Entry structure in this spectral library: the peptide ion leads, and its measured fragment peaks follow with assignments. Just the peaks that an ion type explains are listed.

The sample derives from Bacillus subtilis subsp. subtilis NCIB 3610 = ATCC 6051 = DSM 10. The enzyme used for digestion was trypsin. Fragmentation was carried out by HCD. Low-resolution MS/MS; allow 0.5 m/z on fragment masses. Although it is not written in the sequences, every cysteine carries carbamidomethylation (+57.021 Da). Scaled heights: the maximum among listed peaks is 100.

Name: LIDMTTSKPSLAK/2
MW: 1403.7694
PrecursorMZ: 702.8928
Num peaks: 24
218.21 23 y2
227.15 39 b2
331.16 14 y3
342.20 100 b3
418.23 15 y4
467.03 8 y9++
515.26 97 y5
516.19 21 y5 13C
532.25 21 y10++
589.94 31 y11++
643.31 15 y6
644.31 8 y6 13C
646.32 19 y12++
694.04 6 parent-H2O++
730.38 32 y7
831.45 45 y8
832.52 11 y8 13C
932.51 51 y9
933.56 9 y9 13C
1063.52 14 y10
1064.62 9 y10 13C
1161.55 8 y11-NH3
1178.59 60 y11
1179.60 28 y11 13C
Probability: 99%